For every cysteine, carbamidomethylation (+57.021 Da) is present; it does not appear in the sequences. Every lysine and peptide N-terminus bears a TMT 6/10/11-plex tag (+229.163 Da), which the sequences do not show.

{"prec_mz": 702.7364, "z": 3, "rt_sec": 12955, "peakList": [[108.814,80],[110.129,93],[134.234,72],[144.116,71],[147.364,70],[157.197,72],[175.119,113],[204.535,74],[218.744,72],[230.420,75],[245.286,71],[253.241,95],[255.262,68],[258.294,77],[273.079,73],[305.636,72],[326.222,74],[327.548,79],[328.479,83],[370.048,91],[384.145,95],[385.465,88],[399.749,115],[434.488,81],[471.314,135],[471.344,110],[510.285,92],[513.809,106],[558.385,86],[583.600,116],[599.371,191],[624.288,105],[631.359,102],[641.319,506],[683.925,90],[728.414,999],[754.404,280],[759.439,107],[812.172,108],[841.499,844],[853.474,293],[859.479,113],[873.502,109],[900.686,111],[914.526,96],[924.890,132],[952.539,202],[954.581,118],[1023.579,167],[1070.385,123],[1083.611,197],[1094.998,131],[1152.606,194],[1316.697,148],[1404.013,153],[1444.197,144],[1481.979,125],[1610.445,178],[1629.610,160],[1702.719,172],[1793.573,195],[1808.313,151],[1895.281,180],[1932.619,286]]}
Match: QIQELIEAVVLPMTHR
Probability: 0.99
Chemical formula: C91[13C]4H161N24[15N]O26S
Monoisotopic mass: 2105.1870 Da
Precursor mass error: +0.2 ppm
Cleavages seen: 11 of 15
From protein: 26S proteasome regulatory subunit T5 (MGAL_10B045249, A0A8B6BI87)
Residues: 183-198
Fragment ions: 728.41 is b4; 841.50 is b5; 641.32 is y5; 853.47 is y7; 754.40 is y6; 952.54 is y8; 599.37 is b3; 1023.58 is y9; 471.31 is b2; 954.58 is b6; 175.12 is y1; 624.29 is y5-NH3

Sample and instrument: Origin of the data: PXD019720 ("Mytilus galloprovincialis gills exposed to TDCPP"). Sample organism: Mytilus galloprovincialis. Sample conditions: run type: fraction series; material: gills; mixed conditions: control, solvent control (acetone) and TDCPP 10 µg/L at 7 and 28 days; extract: high pH reversed-phase peptide fraction; fraction: fraction 7. Digestion was done with trypsin. Instrument of acquisition: LTQ Orbitrap Elite.